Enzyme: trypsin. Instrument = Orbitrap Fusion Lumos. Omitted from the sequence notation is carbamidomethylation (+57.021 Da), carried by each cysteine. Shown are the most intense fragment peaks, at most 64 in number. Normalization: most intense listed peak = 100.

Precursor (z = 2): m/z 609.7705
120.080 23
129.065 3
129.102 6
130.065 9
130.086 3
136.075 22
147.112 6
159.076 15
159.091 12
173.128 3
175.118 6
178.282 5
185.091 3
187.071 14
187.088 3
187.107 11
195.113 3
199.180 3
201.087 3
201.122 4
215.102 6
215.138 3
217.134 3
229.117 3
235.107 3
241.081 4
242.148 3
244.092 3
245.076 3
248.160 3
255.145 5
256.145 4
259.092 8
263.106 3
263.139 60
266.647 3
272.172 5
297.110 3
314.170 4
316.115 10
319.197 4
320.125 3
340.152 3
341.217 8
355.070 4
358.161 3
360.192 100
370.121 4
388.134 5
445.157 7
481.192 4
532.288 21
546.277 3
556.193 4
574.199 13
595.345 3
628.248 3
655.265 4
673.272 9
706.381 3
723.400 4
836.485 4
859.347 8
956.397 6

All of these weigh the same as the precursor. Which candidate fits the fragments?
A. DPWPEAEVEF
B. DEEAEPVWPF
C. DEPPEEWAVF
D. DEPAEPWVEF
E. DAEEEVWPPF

Answer: E, DAEEEVWPPF.

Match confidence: 0.99
Peak identities:
* 360.19 = y3
* 263.14 = y2
* 120.08 = F immonium
* 159.08 = a2
* 187.07 = b2
* 574.20 = b5
* 159.09 = W immonium
* 316.12 = b3
* 673.27 = b6
* 259.09 = internal EE
* 859.35 = b7
* 445.16 = b4
* 956.40 = b8
* 388.13 = internal EEE
* 241.08 = internal EE-H2O
* 556.19 = b5-H2O
* 655.27 = b6-H2O
* 201.12 = internal EV-CO
* 370.12 = internal EEE-H2O
* 229.12 = internal EV
* 546.28 = y4
* 195.11 = internal PP
* 201.09 = internal AE
* 358.16 = internal EEV
* 340.15 = internal EEV-H2O